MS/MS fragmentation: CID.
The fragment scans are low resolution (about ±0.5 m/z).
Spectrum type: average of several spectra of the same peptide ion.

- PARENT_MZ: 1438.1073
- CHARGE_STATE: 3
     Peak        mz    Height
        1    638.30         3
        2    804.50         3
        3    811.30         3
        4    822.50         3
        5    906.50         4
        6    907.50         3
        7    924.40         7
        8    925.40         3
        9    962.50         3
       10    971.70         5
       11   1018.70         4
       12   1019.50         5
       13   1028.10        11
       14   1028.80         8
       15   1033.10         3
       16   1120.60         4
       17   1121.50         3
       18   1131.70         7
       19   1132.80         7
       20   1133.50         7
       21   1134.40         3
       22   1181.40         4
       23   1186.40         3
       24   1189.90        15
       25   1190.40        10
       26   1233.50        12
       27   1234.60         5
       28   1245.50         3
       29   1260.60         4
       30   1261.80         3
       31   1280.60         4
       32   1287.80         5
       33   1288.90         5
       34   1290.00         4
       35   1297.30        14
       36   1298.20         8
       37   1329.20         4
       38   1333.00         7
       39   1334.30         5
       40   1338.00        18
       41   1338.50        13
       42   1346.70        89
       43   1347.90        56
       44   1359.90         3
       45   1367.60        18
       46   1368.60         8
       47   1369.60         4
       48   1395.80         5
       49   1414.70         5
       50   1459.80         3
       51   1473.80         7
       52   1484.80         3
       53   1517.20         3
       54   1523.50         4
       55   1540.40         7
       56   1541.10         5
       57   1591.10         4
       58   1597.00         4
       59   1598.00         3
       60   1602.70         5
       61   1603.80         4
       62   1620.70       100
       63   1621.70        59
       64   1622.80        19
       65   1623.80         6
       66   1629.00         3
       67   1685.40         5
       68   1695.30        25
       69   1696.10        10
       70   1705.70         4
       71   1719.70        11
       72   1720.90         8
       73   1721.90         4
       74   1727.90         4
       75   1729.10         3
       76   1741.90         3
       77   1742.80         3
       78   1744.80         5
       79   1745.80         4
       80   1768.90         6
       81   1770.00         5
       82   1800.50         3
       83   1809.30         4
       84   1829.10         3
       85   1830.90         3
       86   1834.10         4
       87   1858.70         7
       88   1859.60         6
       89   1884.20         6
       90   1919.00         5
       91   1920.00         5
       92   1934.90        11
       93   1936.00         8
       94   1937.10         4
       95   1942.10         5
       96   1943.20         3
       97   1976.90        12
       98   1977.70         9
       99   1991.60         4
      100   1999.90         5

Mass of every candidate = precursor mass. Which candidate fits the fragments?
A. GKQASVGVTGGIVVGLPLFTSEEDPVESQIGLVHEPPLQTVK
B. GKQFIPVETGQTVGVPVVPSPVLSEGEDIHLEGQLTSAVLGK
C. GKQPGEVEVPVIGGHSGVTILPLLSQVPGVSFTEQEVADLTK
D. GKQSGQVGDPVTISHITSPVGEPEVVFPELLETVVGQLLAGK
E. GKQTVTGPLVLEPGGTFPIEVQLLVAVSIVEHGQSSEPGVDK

Answer: C (GKQPGEVEVPVIGGHSGVTILPLLSQVPGVSFTEQEVADLTK). b and y ions matched in the spectrum: 6 for A, 4 for B, 38 for C, 6 for D and 5 for E.

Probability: 99%
Fragment assignments:
m/z 1133.50: y10
m/z 1280.60: y11
m/z 1367.60: y12
m/z 1620.70: y15
m/z 1719.70: y16
m/z 1934.90: y18
m/z 1540.40: y30++
m/z 1695.30: y33++
m/z 924.40: b9
m/z 1484.80: b15
m/z 1727.90: b18
m/z 1942.10: b20
m/z 1028.10: b21++
m/z 1189.90: b24++
m/z 1297.30: b26++
m/z 1346.70: b27++
m/z 1834.10: b36++
m/z 1919.00: b38++
m/z 1976.90: b39++
m/z 1602.70: y15-H2O
m/z 1338.00: b27-H2O++ or b27-NH3++
m/z 925.40: b9 M+1
m/z 1134.40: y10 M+1
m/z 1368.60: y12 M+1
m/z 1621.70: y15 M+1
m/z 1729.10: b18 M+1
m/z 1936.00: y18 M+1
m/z 1943.20: b20 M+1